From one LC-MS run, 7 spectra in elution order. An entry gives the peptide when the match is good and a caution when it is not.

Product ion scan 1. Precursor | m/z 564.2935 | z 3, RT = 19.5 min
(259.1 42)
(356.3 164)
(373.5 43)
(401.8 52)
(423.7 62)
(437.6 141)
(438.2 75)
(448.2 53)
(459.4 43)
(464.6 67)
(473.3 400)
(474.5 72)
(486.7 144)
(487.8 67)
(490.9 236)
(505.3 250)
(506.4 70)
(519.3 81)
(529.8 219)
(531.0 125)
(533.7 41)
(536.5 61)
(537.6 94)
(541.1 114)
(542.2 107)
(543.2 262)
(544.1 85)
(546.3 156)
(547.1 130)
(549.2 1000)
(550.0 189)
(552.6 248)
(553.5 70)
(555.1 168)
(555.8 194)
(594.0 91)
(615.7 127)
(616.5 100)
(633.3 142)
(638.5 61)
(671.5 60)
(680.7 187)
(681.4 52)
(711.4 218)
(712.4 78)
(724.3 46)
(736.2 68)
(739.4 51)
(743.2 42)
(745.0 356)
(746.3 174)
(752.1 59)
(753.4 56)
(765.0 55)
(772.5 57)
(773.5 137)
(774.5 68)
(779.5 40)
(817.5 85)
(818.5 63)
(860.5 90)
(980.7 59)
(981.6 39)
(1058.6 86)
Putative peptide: TSNRHDYALK(cam)PFGK (toss-up, 40%); TSNRHDYALKPFGK(cam) (long shot, 15%)
The peaks do not settle the modification site.
Peak assignments (best match):
448.2 → y4+
633.3 → y5+ +K(cam)
746.3 → y6+ +L
817.5 → y7+ +A
980.7 → y8+ +Y
490.9 → y8++
711.4 → b6+
356.3 → b6++
437.6 → b7++ +Y
473.3 → b8++ +A
1058.6 → b9+ +L
529.8 → b9++
712.4 → b6+ isotope
981.6 → y8+ isotope

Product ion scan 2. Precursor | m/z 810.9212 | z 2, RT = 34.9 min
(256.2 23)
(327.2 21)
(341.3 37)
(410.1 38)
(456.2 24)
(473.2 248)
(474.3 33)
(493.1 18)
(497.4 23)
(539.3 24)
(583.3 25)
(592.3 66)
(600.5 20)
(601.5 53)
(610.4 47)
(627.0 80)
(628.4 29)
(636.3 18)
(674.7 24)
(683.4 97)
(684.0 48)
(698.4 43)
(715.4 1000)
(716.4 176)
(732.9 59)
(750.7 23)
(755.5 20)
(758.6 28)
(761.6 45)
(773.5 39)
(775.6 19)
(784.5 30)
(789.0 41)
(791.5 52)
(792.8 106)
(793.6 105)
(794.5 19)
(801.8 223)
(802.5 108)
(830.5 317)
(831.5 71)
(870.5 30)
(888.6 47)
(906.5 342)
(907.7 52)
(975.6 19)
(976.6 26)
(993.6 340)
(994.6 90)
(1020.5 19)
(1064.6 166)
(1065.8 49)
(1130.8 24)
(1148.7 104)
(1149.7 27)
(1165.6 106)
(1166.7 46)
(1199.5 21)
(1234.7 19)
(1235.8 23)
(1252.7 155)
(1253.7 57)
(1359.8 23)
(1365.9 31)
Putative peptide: VGVLSTAYN(deam)NKPNSR (very likely, 95%)
Explained intensity: 83%
Bond coverage: 12 of 14
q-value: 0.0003
Order not fixed by the main ion series: P12-N13, S14-R15
Peak assignments:
473.2 → y4+
601.5 → y5+ +K
715.4 → y6+ +N
830.5 → y7+ +N(deam)
993.6 → y8+ +Y
497.4 → y8++
1064.6 → y9+ +A
1165.6 → y10+ +T
1252.7 → y11+ +S
627.0 → y11++
1365.9 → y12+ +L
683.4 → y12++
732.9 → y13++ +V
761.6 → y14++ +G
256.2 → b3+ +VGV
628.4 → b7+
791.5 → b8+ +Y
906.5 → b9+ +N(deam)
1020.5 → b10+ +N
1148.7 → b11+ +K
1359.8 → b13+ +PN
698.4 → y6-NH3+
975.6 → y8-H2O+
976.6 → y8-NH3+
1234.7 → y11-H2O+
539.3 → b6-H2O+
610.4 → b7-H2O+
773.5 → b8-H2O+
888.6 → b9-H2O+
341.3 → a4+
801.8 → p-H2O++
474.3 → y4+ isotope
716.4 → y6+ isotope
831.5 → y7+ isotope
907.7 → b9+ isotope
994.6 → y8+ isotope
1065.8 → y9+ isotope
1149.7 → b11+ isotope
1166.7 → y10+ isotope
1253.7 → y11+ isotope

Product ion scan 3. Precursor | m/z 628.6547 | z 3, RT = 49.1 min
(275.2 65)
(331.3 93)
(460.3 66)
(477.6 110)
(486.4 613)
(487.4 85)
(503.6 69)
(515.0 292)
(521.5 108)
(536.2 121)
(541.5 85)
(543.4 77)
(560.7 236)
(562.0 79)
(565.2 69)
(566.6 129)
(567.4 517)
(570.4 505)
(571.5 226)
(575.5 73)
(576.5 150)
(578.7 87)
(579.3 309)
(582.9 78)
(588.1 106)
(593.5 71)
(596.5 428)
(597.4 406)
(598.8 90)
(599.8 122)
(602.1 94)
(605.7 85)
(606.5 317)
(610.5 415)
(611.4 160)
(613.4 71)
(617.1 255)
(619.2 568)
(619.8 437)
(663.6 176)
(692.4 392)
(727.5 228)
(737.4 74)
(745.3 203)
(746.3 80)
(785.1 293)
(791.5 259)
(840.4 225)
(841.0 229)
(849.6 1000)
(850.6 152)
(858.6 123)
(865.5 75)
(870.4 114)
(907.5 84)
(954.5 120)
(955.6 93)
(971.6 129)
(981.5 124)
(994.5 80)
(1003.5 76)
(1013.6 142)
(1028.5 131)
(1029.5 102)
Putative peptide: SVEDKGEYK(cam)VINFGNK (toss-up, 60%); SVEDK(cam)GEYKVINFGNK (long shot, 5%)
The peaks do not settle the modification site.
Peak assignments (best match):
579.3 → y5+
692.4 → y6+ +I
791.5 → y7+ +V
570.4 → y9++ +YK(cam)
663.6 → y11++ +GE
727.5 → y12++ +K
785.1 → y13++ +D
849.6 → y14++ +E
599.8 → y15+++ +V
745.3 → b7+
596.5 → b10++ +YK(cam)V
746.3 → b7+ isotope

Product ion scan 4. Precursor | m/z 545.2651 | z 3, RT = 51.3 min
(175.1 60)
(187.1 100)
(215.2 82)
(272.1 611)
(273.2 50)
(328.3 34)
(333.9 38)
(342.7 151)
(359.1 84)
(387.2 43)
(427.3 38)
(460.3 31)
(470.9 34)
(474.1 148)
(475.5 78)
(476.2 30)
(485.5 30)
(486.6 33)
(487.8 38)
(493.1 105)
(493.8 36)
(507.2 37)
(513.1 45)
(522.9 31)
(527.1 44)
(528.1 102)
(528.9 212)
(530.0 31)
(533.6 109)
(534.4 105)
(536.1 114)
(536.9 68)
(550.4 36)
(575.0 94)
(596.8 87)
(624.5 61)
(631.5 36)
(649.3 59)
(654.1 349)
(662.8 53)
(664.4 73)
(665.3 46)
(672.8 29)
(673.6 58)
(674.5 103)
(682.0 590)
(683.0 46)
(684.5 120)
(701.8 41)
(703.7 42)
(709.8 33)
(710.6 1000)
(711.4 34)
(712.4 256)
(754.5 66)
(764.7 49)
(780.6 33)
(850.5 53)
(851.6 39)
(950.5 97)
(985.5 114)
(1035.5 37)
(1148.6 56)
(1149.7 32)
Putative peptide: DVLNND(cam)KEVYDPR (long shot, 35%); DVLNNDK(cam)EVYDPR (long shot, 25%); DVLNNDKE(cam)VYDPR (long shot, 10%)
The peaks do not settle the modification site.
Peak assignments (best match):
175.1 → y1+ +R
272.1 → y2+ +P
387.2 → y3+ +D
550.4 → y4+ +Y
649.3 → y5+ +V
596.8 → y9++
654.1 → y10++ +N
710.6 → y11++ +L
474.1 → y11+++
215.2 → b2+ +DV
328.3 → b3+ +L
985.5 → b8+
493.1 → b8++
624.5 → b10++ +VY
682.0 → b11++ +D
187.1 → a2+

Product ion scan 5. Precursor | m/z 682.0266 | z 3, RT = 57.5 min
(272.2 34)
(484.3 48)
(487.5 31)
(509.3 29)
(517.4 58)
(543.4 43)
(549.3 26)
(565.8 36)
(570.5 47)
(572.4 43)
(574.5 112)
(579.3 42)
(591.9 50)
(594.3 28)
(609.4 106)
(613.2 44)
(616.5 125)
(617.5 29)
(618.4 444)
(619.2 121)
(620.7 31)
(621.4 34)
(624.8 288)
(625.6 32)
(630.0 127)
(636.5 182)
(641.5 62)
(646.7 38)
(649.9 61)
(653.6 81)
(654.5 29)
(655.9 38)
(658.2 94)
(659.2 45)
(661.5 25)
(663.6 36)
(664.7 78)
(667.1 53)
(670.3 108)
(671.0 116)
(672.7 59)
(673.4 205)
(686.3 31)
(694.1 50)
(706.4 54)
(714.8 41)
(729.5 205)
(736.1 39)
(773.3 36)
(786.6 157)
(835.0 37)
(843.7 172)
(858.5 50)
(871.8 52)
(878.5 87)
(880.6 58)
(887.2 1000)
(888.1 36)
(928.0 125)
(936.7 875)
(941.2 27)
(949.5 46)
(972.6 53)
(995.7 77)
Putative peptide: not identified

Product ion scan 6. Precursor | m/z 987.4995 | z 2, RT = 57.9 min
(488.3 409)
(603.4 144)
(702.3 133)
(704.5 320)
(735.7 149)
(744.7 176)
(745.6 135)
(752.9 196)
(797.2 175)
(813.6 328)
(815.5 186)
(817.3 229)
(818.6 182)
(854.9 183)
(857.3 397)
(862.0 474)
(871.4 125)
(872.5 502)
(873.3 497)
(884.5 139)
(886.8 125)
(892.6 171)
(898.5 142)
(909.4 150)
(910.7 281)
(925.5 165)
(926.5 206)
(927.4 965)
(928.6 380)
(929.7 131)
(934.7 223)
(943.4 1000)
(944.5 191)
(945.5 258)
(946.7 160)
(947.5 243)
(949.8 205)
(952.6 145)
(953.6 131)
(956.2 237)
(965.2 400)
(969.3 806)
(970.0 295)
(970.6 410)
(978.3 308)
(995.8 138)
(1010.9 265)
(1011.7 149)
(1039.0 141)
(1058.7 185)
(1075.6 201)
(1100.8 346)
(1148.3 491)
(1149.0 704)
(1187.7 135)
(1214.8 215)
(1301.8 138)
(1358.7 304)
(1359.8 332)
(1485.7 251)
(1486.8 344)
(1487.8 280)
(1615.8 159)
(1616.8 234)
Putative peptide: TQKEGAGNEIQLTDAIER at M+1 (near certain, 98%)
Explained intensity: 23%
Bond coverage: 12 of 17
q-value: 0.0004
Order not fixed by the main ion series: T1-Q2, G5-A6, A15-R18
Peak assignments:
488.3 → y4+
603.4 → y5+ +D
704.5 → y6+ +T
817.3 → y7+ +L
945.5 → y8+ +Q
1058.7 → y9+ +I
1187.7 → y10+ +E
1301.8 → y11+ +N
1358.7 → y12+ +G
1486.8 → y14+ +GA
1615.8 → y15+ +E
872.5 → y16++ +K
1485.7 → b14+
978.3 → p-H2O++
946.7 → y8+ isotope
1487.8 → y14+ isotope

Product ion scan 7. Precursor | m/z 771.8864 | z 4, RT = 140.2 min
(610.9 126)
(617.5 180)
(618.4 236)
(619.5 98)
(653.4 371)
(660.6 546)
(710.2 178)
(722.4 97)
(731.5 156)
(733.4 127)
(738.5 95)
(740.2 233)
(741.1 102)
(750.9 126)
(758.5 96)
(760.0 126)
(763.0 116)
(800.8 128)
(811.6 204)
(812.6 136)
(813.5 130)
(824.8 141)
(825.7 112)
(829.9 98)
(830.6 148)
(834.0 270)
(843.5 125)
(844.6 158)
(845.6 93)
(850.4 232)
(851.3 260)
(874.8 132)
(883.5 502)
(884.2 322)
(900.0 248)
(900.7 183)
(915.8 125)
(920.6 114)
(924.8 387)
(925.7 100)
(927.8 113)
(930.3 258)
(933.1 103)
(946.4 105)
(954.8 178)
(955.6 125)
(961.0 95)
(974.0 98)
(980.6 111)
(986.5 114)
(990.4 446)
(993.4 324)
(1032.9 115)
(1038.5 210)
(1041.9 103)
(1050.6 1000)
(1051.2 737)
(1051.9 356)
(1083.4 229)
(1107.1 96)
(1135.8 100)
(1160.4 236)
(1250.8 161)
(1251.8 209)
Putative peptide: unknown

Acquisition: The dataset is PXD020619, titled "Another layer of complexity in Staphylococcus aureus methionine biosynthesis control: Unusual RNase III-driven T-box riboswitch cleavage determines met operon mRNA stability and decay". The specimen is from Staphylococcus aureus subsp. aureus str. Newman. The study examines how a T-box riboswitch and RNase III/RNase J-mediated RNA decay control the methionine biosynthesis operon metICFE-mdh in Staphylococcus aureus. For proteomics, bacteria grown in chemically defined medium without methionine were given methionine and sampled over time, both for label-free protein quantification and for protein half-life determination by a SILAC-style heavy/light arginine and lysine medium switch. Experimental condition: strain: Newman; material: cells; medium: chemically defined medium without methionine; treatment: methionine addition after methionine deprivation; dose: 10 mM methionine; time: 240 min after methionine addition; method: Orbitrap Elite, label-free. Cleavage enzyme: trypsin. Peptides were fragmented with CID. The fragment scans are low resolution (about ±0.5 m/z).